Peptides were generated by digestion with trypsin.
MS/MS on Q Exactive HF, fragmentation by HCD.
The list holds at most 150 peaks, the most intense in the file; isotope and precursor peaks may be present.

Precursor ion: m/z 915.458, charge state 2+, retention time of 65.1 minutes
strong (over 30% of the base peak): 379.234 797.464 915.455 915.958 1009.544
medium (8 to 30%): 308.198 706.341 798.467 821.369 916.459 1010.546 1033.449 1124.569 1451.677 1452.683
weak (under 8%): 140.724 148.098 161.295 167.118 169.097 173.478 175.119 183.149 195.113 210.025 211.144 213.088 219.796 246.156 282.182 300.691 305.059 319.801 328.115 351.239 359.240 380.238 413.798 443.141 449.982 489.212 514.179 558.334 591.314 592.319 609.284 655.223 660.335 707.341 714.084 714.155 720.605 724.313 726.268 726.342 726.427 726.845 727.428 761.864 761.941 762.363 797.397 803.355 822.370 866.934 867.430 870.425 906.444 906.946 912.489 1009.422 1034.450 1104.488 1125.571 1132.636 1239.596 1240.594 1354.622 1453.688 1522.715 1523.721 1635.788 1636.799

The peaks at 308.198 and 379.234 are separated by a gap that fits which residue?
The spacing of 71.036 matches alanine (A), whose residue mass is 71.037.

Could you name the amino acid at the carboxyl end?
Arginine (R).

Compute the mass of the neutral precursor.
1828.901 Da, obtained as 2 × (m/z − 1.00728).

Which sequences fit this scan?
PPLAPDDDPDAPAAQLAR [confident, 99%]

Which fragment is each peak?
915.46 -> precursor 2+, 915.96 -> precursor 2+ 13C, 1009.54 -> y10, 379.23 -> b4, 797.46 -> y8, 1451.68 -> y14, 821.37 -> b8, 1010.55 -> y10 13C, 1452.68 -> y14 13C, 1124.57 -> y11, 308.20 -> b3, 1033.45 -> b10, 706.34 -> b7, 798.47 -> y8 13C, 916.46 -> precursor 2+ 13C2, 726.43 -> y7, 726.34 -> y14 2+, 282.18 -> internal-PLA, 1522.72 -> y15, 867.43 -> y17 2+ 13C, 1239.60 -> y12, 866.93 -> y17 2+, 351.24 -> a4, 761.86 -> y15 2+, 822.37 -> b8 13C, 591.31 -> b6, 443.14 -> internal-PDDD, 211.14 -> internal-PL, 1034.45 -> b10 13C, 380.24 -> b4 13C, 726.85 -> y14 2+ 13C, 1125.57 -> y11 13C, 1523.72 -> y15 13C, 727.43 -> y7 13C, 175.12 -> y1, 1635.79 -> y16, 195.11 -> b2, 183.15 -> internal-PL-CO, 1104.49 -> b11, 1636.80 -> y16 13C, 707.34 -> b7 13C, 167.12 -> a2, 762.36 -> y15 2+ 13C, 1240.59 -> y12 13C, 912.49 -> y9, 655.22 -> internal-PDDDPD, 906.95 -> precursor-H2O 2+ 13C, 592.32 -> b6 13C, 328.12 -> internal-PDD, 359.24 -> y3, 906.44 -> precursor-H2O 2+, 1453.69 -> y14 13C2, 609.28 -> internal-PLAPDD, 803.36 -> b8-H2O, 169.10 -> internal-AP, 213.09 -> internal-PD, 1354.62 -> y13, 558.33 -> y5, 246.16 -> y2

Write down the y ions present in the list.
y1, y2, y3, y5, y7, y8, y9, y10, y11, y12, y13, y14, y15, y16 and y17.

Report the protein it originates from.
ProSAAS (Pcsk1n, Q9QXV0), residues 121 to 138.